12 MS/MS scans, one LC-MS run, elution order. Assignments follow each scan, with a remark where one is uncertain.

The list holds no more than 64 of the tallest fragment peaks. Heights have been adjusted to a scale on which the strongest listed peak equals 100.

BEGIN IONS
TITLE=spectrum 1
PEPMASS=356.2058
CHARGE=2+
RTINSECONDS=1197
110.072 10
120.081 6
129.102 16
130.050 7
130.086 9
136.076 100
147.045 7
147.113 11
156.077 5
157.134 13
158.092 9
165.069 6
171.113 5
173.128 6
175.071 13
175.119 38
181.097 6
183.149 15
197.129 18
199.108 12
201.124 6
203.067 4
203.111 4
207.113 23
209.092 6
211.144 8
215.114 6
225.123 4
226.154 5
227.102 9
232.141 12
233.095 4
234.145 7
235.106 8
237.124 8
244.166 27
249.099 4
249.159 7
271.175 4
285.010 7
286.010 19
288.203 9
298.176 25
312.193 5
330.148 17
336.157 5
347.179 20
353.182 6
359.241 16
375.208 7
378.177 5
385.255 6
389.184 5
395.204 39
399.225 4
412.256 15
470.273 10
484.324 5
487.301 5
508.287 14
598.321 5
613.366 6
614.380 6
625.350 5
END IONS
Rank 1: LADPAPK [0.60]; else something else [0.40]
Observed mass: 710.397 Da
Assigned peaks: y1-H2O = 129.102 | y1-NH3 = 130.086 | y1 = 147.113 | a2 = 157.134 | y2-H2O = 226.154 | y2 = 244.166 | y3-NH3 = 298.176 | y4 = 412.256 | y6 = 598.321

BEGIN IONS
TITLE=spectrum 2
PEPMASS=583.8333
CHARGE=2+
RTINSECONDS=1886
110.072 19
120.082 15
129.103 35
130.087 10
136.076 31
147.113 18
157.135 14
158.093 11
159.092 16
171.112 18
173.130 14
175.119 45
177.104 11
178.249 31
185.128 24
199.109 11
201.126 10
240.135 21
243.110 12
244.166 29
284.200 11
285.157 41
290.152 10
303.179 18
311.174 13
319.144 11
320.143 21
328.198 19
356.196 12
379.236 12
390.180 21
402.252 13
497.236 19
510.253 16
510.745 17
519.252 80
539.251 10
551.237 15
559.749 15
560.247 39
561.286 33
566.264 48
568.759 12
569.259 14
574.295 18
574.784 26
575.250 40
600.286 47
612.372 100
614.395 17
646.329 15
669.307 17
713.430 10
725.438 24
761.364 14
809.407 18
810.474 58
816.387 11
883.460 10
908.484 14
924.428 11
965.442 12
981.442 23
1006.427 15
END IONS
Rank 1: IGNAPTPPAISK via the M+1 peak [0.99]
Modified residues: none
Bonds covered: 6 of 11
Observed mass: 1165.652 Da (M+1 peak)
Stretches of unproven order: I1-G2, P7-S11
Assigned peaks: y1-H2O = 129.103 | y1-NH3 = 130.087 | y1 = 147.113 | b2 = 171.112 | b3 = 285.157 | a4 = 328.198 | b4 = 356.196 | y6 = 612.372 | y7 = 713.430 | y8 = 810.474

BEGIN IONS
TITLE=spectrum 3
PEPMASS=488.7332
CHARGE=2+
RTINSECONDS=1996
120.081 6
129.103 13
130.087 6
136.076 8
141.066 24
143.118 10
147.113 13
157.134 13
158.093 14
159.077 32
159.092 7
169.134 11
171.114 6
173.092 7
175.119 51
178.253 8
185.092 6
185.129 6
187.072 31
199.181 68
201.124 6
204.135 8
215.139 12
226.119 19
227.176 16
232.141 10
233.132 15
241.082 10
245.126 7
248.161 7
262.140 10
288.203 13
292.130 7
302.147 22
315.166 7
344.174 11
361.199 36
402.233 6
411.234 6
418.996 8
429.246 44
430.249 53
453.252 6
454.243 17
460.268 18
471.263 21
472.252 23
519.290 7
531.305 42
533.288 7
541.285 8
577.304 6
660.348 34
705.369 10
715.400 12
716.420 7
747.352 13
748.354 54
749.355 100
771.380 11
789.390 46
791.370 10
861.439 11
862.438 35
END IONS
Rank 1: GEEEAVWR via the M+1 peak [0.99]
Modified residues: none
Bonds covered: 6 of 7
Observed mass: 975.452 Da (M+1 peak)
Stretches of unproven order: G1-E2
Assigned peaks: y1-NH3 = 158.093 | a2 = 159.077 | imm(W) = 159.092 | y1 = 175.119 | b2 = 187.072 | y2-NH3 = 344.174 | y2 = 361.199 | y3 = 460.268 | y4 = 531.305 | y5 = 660.348 | y6-H2O = 771.380 | y6 = 789.390

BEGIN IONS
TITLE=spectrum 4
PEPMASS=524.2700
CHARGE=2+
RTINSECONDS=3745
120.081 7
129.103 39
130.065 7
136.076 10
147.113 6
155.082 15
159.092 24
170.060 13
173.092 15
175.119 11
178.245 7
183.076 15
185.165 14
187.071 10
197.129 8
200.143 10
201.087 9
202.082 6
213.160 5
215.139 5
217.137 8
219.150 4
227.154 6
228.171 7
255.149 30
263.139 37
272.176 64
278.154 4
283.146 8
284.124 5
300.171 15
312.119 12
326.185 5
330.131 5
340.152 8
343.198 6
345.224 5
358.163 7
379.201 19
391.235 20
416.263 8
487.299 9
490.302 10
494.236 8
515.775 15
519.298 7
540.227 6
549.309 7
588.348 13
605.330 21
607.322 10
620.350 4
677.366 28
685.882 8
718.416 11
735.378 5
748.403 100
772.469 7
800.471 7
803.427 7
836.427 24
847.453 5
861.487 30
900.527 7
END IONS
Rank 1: EAELDVKPF [0.99]
Modified residues: none
Bonds covered: 6 of 8
Observed mass: 1046.525 Da
Stretches of unproven order: E1-A2, P8-F9
Assigned peaks: imm(F) = 120.081 | a2 = 173.092 | b2-H2O = 183.076 | b2 = 201.087 | y2 = 263.139 | b3-H2O = 312.119 | b3 = 330.131 | y3 = 391.235 | y4 = 490.302 | b5-H2O = 540.227 | y5 = 605.330 | y6 = 718.416 | y7 = 847.453

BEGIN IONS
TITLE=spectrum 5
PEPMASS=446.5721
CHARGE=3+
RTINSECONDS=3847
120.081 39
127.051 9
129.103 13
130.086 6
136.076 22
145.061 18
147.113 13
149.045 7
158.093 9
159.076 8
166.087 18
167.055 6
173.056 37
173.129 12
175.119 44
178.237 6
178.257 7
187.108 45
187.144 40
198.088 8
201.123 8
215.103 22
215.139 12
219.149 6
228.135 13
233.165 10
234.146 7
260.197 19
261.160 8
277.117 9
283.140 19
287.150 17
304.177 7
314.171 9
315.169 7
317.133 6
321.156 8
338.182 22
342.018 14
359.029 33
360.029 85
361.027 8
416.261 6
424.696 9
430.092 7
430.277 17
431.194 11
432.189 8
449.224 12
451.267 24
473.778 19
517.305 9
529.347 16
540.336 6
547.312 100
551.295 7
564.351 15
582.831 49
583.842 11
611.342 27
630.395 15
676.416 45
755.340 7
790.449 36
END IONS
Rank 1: DGAFRPELLYR via the M+1 peak [0.99]
Modified residues: none
Bonds covered: 9 of 10
Observed mass: 1336.694 Da (M+1 peak)
Stretches of unproven order: P6-E7
Assigned peaks: imm(F) = 120.081 | imm(Y) = 136.076 | a2 = 145.061 | y1-NH3 = 158.093 | b2 = 173.056 | y1 = 175.119 | int FR = 304.177 | y2-NH3 = 321.156 | y2 = 338.182 | y3 = 451.267 | y7++ = 473.778 | y8++ = 547.312 | y4 = 564.351 | y9++ = 582.831 | y10++ = 611.342 | y6 = 790.449

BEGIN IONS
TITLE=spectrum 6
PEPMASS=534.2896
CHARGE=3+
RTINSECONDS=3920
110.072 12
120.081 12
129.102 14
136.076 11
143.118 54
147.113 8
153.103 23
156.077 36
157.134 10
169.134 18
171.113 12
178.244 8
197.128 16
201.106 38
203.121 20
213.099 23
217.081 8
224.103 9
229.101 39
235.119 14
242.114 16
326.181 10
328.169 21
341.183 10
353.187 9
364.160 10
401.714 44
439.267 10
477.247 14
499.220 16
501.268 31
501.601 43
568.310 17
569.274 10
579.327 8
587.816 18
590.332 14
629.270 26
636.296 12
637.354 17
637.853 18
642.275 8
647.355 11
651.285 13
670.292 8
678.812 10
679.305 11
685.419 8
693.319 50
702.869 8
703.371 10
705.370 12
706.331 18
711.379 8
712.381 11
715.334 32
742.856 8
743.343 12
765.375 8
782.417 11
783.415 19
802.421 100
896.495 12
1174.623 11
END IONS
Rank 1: VPMVGTTIPHEIIGH [0.99]
Modified residues: none
Bonds covered: 11 of 14
Observed mass: 1599.847 Da
Stretches of unproven order: G5-I8
Assigned peaks: imm(H) = 110.072 | y1 = 156.077 | a2 = 169.134 | b2 = 197.128 | y2 = 213.099 | y3 = 326.181 | b3 = 328.169 | y6++ = 353.187 | int PHE = 364.160 | y7++ = 401.714 | y4 = 439.267 | int IPHE = 477.247 | y14+++ = 501.268 | y14+++ isotope = 501.601 | y5 = 568.310 | y11++ = 587.816 | int PHEII = 590.332 | y12++ = 637.354 | y12++ isotope = 637.853 | int PHEIIG = 647.355 | y13++ = 702.869 | y13++ isotope = 703.371 | y6 = 705.370 | y7 = 802.421 | b9 = 896.495 | y11 = 1174.623

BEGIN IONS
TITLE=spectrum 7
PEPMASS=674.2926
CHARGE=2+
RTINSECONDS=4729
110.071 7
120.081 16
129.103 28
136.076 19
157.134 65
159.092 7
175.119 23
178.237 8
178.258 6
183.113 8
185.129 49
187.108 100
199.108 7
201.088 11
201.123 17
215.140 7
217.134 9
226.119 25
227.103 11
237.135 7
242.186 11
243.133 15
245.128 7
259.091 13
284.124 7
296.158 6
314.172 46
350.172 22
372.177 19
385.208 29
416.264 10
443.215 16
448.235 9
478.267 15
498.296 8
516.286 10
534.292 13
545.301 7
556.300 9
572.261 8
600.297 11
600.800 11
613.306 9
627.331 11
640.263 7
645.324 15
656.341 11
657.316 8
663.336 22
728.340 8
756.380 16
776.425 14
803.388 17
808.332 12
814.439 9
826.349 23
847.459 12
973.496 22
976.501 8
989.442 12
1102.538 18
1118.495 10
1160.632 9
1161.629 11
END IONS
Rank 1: VHNSDSWPQMF [0.45]; else something else [0.55]
Observed mass: 1346.571 Da
Assigned peaks: imm(H) = 110.071 | imm(F) = 120.081 | imm(W) = 159.092 | b2 = 237.135 | b6 = 640.263 | b7-H2O = 808.332 | b7 = 826.349

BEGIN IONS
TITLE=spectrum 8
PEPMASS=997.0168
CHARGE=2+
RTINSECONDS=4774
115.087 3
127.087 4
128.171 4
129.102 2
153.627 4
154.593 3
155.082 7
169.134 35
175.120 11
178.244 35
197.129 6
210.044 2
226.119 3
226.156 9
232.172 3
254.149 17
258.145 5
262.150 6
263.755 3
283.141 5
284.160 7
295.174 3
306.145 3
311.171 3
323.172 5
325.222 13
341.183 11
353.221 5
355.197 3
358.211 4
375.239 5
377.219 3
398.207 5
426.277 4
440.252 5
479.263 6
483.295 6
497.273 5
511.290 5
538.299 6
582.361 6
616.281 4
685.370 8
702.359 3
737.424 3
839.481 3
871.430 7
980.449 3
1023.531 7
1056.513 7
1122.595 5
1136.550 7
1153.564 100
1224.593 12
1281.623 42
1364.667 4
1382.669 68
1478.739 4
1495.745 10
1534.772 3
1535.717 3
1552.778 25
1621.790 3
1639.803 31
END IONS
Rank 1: VGPVSGITGAPGQGEFYLSR via the M+1 peak [0.99]
Modified residues: none
Bonds covered: 15 of 19
Observed mass: 1992.019 Da (M+1 peak)
Stretches of unproven order: V1-P3, G12-Q13, G14-E15
Assigned peaks: int GP-CO = 127.087 | a2 = 129.102 | int GP = 155.082 | int PV-CO = 169.134 | y1 = 175.120 | int PV = 197.129 | int GAP = 226.119 | a3 = 226.156 | b3 = 254.149 | int SGI = 258.145 | y2 = 262.150 | int PGQ = 283.141 | int PVS = 284.160 | a4 = 325.222 | int GPVS = 341.183 | b4 = 353.221 | y3-NH3 = 358.211 | y3 = 375.239 | b5 = 440.252 | b6-H2O = 479.263 | b6 = 497.273 | y4 = 538.299 | y5 = 685.370 | y7 = 871.430 | y9 = 1056.513 | y10-NH3 = 1136.550 | y10 = 1153.564 | y11 = 1224.593 | y12 = 1281.623 | y13-H2O = 1364.667 | y13 = 1382.669 | y14-NH3 = 1478.739 | y14 = 1495.745 | y15-H2O = 1534.772 | y15 = 1552.778 | y16-H2O = 1621.790 | y16 = 1639.803

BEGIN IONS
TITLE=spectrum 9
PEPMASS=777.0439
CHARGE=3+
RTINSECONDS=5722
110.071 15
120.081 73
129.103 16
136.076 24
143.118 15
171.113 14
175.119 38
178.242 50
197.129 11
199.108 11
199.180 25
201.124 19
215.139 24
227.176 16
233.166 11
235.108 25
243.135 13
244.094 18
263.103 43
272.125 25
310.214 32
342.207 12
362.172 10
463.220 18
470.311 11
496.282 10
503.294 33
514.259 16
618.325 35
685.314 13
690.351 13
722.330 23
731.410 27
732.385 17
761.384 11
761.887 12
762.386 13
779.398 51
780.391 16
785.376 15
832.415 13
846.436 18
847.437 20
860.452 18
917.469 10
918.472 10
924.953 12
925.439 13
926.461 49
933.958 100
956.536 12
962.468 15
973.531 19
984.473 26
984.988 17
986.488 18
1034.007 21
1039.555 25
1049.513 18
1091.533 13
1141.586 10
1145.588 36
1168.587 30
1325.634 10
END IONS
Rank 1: FDVTPTVTVSDGDLEIDTVQR with a sodium ion in place of a proton (+21.982 Da) (unlocalised) [0.90]
Observed mass: 2328.110 Da
Assigned peaks: imm(F) = 120.081 | int TP-CO = 171.113 | y1 = 175.119 | int TP = 199.108 | int VT = 201.124 | int LE-CO = 215.139 | a2 = 235.108 | int LE = 243.135 | b2 = 263.103 | b3 = 362.172 | b4 = 463.220 | y4 = 503.294 | y5 = 618.325 | y12++ = 685.314 | y6 = 731.410 | y14++ = 785.376 | y7 = 860.452 | y17-H2O++ = 924.953 | y17-NH3++ = 925.439 | y17++ = 933.958 | y8 = 973.531 | y18++ = 984.473 | y19++ = 1034.007 | y20++ = 1091.533 | y10 = 1145.588

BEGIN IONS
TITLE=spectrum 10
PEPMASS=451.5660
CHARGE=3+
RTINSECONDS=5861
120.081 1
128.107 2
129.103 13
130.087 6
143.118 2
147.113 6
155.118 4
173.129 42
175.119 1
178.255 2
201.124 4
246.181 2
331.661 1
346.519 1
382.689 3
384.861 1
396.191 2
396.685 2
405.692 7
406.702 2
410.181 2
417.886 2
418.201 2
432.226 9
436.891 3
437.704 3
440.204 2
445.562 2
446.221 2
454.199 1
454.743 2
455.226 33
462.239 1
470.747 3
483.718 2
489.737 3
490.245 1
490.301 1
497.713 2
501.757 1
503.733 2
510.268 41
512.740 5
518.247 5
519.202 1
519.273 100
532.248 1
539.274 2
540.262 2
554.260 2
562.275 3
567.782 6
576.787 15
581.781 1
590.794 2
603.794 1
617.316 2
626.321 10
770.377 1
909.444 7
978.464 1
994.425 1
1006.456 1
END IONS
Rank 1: TVDPAVLEMLVK + a calcium ion in place of two protons (+37.947 Da) (site open) [0.90]
Observed mass: 1351.676 Da
Assigned peaks: y1-H2O = 129.103 | y1-NH3 = 130.087 | y1 = 147.113 | a2 = 173.129 | b2 = 201.124 | y2 = 246.181 | y9+++ = 346.519 | y10+++ = 384.861 | y11+++ = 417.886 | precursor-H2O+++ = 445.562 | y8++ = 470.747 | y9-H2O++ = 510.268 | y9++ = 519.273 | y10-H2O++ = 567.782 | y10++ = 576.787 | y11-H2O++ = 617.316 | y11++ = 626.321 | y6 = 770.377 | b9 = 994.425

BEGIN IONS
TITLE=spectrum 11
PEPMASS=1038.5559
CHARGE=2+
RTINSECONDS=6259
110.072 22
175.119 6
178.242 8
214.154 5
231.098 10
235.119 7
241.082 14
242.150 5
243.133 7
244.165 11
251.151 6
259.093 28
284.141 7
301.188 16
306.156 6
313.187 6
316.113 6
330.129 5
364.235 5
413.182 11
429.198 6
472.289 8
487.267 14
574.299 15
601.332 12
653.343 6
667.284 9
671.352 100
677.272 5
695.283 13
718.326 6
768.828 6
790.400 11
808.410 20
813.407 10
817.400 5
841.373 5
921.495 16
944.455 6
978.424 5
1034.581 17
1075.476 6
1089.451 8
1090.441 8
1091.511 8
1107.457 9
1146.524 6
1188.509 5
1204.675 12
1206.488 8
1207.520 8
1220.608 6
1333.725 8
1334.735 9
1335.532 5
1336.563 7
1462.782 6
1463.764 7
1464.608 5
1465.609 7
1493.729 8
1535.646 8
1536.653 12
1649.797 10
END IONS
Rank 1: QIAIGVTTSLFMPDEPLSR via the M+1 peak [0.85]; else something else [0.15]
Modified residues: none
Bonds covered: 10 of 18
Observed mass: 2075.097 Da (M+1 peak)
Stretches of unproven order: Q1-I2, G5-V6, T7-L10, P13-D14, P16-S18
Assigned peaks: y1 = 175.119 | a2 = 214.154 | b2 = 242.150 | b3 = 313.187 | y4 = 472.289 | y5 = 601.332 | y7 = 813.407 | y8 = 944.455 | y9 = 1091.511 | y13 = 1493.729 | y15 = 1649.797

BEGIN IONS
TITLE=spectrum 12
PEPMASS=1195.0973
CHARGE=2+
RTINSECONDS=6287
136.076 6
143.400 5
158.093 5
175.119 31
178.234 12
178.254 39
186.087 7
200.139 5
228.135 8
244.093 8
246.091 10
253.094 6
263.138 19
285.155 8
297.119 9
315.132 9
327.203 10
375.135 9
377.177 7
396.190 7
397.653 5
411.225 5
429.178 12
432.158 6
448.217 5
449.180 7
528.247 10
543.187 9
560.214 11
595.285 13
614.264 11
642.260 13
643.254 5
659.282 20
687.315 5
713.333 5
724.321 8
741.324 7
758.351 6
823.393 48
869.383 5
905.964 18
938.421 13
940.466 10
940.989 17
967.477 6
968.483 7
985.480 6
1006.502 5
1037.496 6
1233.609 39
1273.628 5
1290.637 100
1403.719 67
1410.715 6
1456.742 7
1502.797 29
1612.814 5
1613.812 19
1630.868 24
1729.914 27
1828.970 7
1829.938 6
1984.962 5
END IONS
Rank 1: MNEGQVVQVIGPVVDVEFASDR via the M+1 peak [0.99]
Modified residues: none
Bonds covered: 18 of 21
Observed mass: 2388.180 Da (M+1 peak)
Stretches of unproven order: M1-N2, P12-V13, S20-D21
Assigned peaks: y1-NH3 = 158.093 | y1 = 175.119 | int GQ = 186.087 | int QV-CO = 200.139 | int QV = 228.135 | int NE = 244.093 | b2 = 246.091 | int GQV = 285.155 | int EGQ-H2O = 297.119 | int EGQ = 315.132 | int QVV = 327.203 | b3 = 375.135 | y3 = 377.177 | int PVVD = 411.225 | b4 = 432.158 | y4 = 448.217 | b5-NH3 = 543.187 | b5 = 560.214 | y5 = 595.285 | b6-NH3 = 642.260 | b6 = 659.282 | y6 = 724.321 | b7-NH3 = 741.324 | b7 = 758.351 | y7 = 823.393 | b8-NH3 = 869.383 | y8 = 938.421 | b9-H2O = 967.477 | b9-H2O isotope = 968.483 | b9 = 985.480 | y9 = 1037.496 | y11 = 1233.609 | y12-NH3 = 1273.628 | y12 = 1290.637 | y13 = 1403.719 | y14 = 1502.797 | y15-H2O = 1612.814 | y15-NH3 = 1613.812 | y15 = 1630.868 | y16 = 1729.914 | y17 = 1828.970

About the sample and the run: The sample material stems from Moorella thermoacetica ATCC 39073. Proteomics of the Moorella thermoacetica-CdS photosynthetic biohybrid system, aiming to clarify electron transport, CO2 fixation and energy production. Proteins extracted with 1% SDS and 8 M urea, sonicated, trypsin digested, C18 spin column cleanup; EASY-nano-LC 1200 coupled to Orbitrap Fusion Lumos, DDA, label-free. Digest: trypsin. The instrument was Orbitrap Fusion Lumos, and the fragmentation method was HCD.